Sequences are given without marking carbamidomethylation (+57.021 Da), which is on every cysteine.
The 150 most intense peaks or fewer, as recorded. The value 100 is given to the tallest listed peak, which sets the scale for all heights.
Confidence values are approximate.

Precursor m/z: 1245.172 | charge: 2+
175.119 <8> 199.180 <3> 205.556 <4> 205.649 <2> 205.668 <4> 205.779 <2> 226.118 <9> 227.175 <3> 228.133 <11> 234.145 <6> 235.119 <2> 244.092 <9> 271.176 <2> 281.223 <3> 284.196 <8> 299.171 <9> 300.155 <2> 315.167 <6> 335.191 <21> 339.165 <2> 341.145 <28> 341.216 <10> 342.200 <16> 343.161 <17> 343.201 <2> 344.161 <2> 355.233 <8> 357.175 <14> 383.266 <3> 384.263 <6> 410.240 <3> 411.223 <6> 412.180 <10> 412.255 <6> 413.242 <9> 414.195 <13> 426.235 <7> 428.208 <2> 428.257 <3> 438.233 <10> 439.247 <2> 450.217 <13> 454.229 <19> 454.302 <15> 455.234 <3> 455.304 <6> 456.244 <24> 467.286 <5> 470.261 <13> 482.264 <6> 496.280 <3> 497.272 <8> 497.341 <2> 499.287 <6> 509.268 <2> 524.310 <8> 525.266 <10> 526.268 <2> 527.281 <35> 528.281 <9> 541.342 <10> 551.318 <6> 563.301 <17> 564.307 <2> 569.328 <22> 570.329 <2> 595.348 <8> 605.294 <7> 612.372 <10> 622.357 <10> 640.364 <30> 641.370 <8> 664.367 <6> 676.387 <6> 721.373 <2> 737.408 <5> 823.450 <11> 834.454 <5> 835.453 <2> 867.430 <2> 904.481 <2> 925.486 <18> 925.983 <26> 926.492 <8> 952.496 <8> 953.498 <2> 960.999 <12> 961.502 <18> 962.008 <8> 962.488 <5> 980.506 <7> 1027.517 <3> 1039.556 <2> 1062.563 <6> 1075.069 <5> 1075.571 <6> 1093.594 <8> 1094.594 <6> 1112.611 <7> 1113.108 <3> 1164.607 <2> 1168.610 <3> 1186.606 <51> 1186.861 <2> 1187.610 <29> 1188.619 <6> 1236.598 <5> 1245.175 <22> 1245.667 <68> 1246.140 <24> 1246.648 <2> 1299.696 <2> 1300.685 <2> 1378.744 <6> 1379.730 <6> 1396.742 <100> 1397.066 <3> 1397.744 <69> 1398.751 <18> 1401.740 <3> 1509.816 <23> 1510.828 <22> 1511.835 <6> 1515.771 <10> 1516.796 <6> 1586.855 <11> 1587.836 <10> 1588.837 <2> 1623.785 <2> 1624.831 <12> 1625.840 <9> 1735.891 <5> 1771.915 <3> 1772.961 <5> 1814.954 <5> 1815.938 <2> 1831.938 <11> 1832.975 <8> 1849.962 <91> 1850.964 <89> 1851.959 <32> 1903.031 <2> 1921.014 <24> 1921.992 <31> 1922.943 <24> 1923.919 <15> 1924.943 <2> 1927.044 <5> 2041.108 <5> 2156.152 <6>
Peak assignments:
234.145  y2 +SK
335.191  y3 +T
450.217  y4 +D
563.301  y5 +L
676.387  y6 +I
823.450  y7 +F
952.496  y8 +E
1186.606  y10 +PH
1299.696  y11 +L
1396.742  y12 +P
1509.816  y13 +I
1624.831  y14 +D
1849.962  y16 +PQ
925.486  y16^2+
1921.014  y17 +A
960.999  y17^2+
227.175  b2 +LL
342.200  b3 +D
413.242  b4 +A
470.261  b5 +G
569.328  b6 +V
640.364  b7 +A
737.408  b8 +P
980.506  b10 +QD
1093.594  b11 +I
1927.044  b18
1168.610  y10-18
1378.744  y12-18
1379.730  y12-17
1735.891  y15-17
1831.938  y16-18
551.318  b6-18
622.357  b7-18
962.488  b10-18
199.180  a2
612.372  a7
226.118  internal PQ
228.133  internal AGV
235.119  internal PH
244.092  internal QD
299.171  internal AGVA
300.155  internal LDA
341.145  internal PQD
343.161  internal DAGV
357.175  internal QDI
412.180  internal APQD
454.229  internal PQDI
664.367  internal PQDIPL
343.201  b3 M+1
344.161  internal DAGV M+1
455.234  internal PQDI M+1
564.307  y5 M+1
570.329  b6 M+1
641.370  b7 M+1
925.983  y16^2+ M+1
926.492  y16^2+ M+2
953.498  y8 M+1
961.502  y17^2+ M+1
962.008  y17^2+ M+2
1094.594  b11 M+1
1187.610  y10 M+1
1188.619  y10 M+2
1397.744  y12 M+1
1398.751  y12 M+2
1510.828  y13 M+1
1511.835  y13 M+2
1625.840  y14 M+1
1850.964  y16 M+1
1851.959  y16 M+2
Candidate: LLDAGVAPQDIPLPHEFILDTSK
Est. probability: 0.99
Mods: none
Molecular formula: C114H181N27O35
Matched intensity: 64%
Bonds covered: 19 of 22
Order not shown by the fragments: P14-H15, S22-K23

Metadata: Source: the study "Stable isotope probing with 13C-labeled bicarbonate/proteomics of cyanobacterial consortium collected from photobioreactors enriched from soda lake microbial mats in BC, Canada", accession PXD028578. Sample conditions: organism: cyanobacterial consortium (Candidatus Phormidium alkaliphilum with heterotrophic bacteria); material: cell pellet; treatment: 13C-bicarbonate (2% 13C); setting: stirred photobioreactor, 16:8 h light:dark. Enzyme: trypsin. Spectra were recorded on Q Exactive using HCD fragmentation.